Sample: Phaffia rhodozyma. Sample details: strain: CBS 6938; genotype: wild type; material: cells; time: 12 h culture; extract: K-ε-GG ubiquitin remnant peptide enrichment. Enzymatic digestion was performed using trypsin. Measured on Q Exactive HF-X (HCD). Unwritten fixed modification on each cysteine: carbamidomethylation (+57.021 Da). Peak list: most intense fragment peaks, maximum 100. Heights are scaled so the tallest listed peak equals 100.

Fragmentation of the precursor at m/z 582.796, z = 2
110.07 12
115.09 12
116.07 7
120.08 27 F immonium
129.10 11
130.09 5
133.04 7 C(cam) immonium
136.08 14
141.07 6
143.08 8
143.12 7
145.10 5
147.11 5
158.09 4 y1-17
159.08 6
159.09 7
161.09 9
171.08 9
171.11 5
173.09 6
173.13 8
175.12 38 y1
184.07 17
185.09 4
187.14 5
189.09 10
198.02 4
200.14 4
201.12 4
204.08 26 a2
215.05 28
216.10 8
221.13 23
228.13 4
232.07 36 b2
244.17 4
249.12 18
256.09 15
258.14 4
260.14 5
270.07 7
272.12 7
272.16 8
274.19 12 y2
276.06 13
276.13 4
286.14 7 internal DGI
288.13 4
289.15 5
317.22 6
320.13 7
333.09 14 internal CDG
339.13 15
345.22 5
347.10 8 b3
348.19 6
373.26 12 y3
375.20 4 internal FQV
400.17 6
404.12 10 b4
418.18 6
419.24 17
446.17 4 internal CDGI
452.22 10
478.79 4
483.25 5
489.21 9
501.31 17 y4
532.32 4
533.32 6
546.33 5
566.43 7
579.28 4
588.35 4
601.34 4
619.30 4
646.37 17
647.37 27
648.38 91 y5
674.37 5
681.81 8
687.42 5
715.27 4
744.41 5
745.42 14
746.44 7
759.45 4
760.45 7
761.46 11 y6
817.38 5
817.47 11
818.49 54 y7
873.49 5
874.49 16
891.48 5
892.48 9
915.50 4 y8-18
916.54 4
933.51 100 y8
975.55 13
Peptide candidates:
* ACDGIFQVVR, almost certain
Mods: only the fixed ones
Backbone bonds with an ion: 8 of 9
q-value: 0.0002
Protein's organism: Phaffia rhodozyma
Precursor neutral mass: 1163.577 Da